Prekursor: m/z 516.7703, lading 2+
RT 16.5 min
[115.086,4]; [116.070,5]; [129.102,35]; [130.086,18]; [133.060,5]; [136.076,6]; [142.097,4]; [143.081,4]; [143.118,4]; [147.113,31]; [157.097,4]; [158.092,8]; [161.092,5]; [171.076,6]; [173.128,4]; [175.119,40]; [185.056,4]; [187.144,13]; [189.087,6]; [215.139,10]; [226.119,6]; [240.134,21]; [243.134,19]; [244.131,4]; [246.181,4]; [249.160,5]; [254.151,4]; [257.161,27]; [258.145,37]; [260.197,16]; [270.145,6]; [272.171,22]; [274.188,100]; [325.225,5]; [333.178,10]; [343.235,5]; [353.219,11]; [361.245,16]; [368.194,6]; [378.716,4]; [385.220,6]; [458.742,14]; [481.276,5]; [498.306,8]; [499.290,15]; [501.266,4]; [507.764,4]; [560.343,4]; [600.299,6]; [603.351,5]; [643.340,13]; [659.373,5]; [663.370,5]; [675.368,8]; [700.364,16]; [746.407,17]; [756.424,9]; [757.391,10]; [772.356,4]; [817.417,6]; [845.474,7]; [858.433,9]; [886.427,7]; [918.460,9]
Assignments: [(147.113, "y1+ +K"), (333.178, "y3+ +GE"), (257.161, "b2+ +QK"), (385.220, "b3+ +Q"), (498.306, "b4+ +L"), (700.364, "b6+ +SD"), (757.391, "b7+ +G"), (886.427, "b8+ +E"), (129.102, "y1-H2O+"), (130.086, "y1-NH3+"), (258.145, "y2-H2O+"), (240.134, "b2-NH3+"), (368.194, "b3-NH3+"), (481.276, "b4-NH3+"), (858.433, "a8+"), (507.764, "p-H2O++")]
Hits:
* QKQLSDGEK 98%
Molecular formula: C42H73N13O17
Monoisotopic mass: 1031.5247 Da
Share of listed intensity explained: 34%
Protein match: Neuronal acetylcholine receptor subunit beta-3 (CHRNB3, Q05901)
Measured neutral mass: 1031.526 Da
Residues whose order the peaks leave open: Q1-K2, S5-D6

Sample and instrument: Taxonomy: Homo sapiens. Recorded for this sample: strain: HEK293T; material: cells; genotype: overexpression of Flag-tagged Amuc_2172; treatment: bait: Flag-Amuc_2172; extract: anti-Flag immunoprecipitation. Digestion enzyme: trypsin. Acquisition details: instrument Orbitrap Fusion Lumos, fragmentation HCD.